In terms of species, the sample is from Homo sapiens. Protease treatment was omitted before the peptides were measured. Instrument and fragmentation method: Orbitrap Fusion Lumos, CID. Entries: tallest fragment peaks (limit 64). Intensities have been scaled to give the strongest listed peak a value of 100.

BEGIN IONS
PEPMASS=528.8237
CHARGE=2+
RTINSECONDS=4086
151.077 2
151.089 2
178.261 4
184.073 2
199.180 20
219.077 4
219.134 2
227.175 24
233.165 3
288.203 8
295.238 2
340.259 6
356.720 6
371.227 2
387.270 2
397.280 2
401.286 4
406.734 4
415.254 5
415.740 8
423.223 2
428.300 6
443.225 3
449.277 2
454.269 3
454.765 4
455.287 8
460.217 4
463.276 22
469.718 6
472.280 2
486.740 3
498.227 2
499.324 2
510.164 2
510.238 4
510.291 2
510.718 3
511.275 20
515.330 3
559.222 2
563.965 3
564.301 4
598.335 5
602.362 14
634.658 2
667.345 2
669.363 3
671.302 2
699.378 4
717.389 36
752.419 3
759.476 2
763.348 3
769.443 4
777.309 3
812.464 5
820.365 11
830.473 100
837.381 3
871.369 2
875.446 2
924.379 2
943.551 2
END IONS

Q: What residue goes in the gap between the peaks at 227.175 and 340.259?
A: Spacing 113.084 -> leucine or isoleucine (L/I), residue mass 113.084.

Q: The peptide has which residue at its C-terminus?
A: It is leucine or isoleucine (L/I).

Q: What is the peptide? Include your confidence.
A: LLLDSNIRL
Est. probability: 99%

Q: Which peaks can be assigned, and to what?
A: 830.47 [y7], 717.39 [y6], 227.18 [b2], 463.28 [b8^2], 199.18 [a2], 602.36 [y5], 415.74 [y7^2], 288.20 [y2], 455.29 [b4], 340.26 [b3], 812.46 [y7-18], 699.38 [y6-18], 406.73 [y7-18^2], 769.44 [b7], 454.77 [b8-17^2], 401.29 [y3], 515.33 [y4], 454.27 [b8-18^2], 752.42 [b7-17], 472.28 [y8^2], 943.55 [y8]

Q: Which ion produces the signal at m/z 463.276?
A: m/z: 463.276 | Ion: b8^2 | Description: the first 8 residues (LLLDSNIR), charge 2+

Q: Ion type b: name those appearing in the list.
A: b2, b3, b4, b7 and b8.